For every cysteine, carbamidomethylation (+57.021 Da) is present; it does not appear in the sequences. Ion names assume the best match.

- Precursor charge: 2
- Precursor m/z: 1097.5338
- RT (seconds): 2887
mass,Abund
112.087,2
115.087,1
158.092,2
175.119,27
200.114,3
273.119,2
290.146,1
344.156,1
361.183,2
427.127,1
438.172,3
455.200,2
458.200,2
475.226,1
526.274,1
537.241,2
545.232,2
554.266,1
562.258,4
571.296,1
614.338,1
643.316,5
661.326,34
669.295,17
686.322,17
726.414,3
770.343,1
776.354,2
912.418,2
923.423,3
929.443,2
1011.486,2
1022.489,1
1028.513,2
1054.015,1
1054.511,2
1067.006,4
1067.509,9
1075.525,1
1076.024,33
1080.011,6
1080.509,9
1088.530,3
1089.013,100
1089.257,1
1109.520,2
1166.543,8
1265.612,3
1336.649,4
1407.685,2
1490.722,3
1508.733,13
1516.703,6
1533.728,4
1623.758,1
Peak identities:
175.119	y1 +R
290.146	y2 +D
361.183	y3 +A
475.226	y4 +N
562.258	y5 +S
661.326	y6 +V
776.354	y7 +D
923.423	y8 +F
1022.489	y9 +V
1109.520	y10 +S
1166.543	y11 +G
1265.612	y12 +V
1336.649	y13 +A
1407.685	y14 +A
1508.733	y15 +T
1623.758	y16 +D
200.114	b1 +[+43.0058]-R
571.296	b6
686.322	b7 +D
929.443	b10 +TAA
1028.513	b11 +V
1533.728	b16
158.092	y1-NH3
273.119	y2-NH3
344.156	y3-NH3
458.200	y4-NH3
545.232	y5-NH3
643.316	y6-H2O
1490.722	y15-H2O
455.200	b5-NH3
554.266	b6-NH3
669.295	b7-NH3
770.343	b8-NH3
912.418	b10-NH3
1011.486	b11-NH3
1516.703	b16-NH3
1088.530	precursor-H2O²⁺
1089.013	precursor-NH3²⁺
112.087	immonium R-NH3
Candidate: [+43.0058]-RGTGGVDTAAVGSVFDVSNADR - firm
PTMs: carbamylation on the N-terminus | Monoisotopic mass: 2193.0410 Da | Precursor mass error: +5.5 ppm | From protein: Creatine kinase M-type (CKM, P06732) | Protein positions: 320-341 | Observed mass: 2193.053 Da | Order not fixed by the main ion series: G2-V6

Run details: The sample analysed here came from Homo sapiens. Recorded for this sample: clinical group: histologically normal; time: adult; material: heart; extract: basic reversed-phase peptide fractionation; method: basic reversed-phase fractionation, LTQ Orbitrap Velos; fraction: 07. Protein cleavage by trypsin. The spectra were recorded with HCD fragmentation.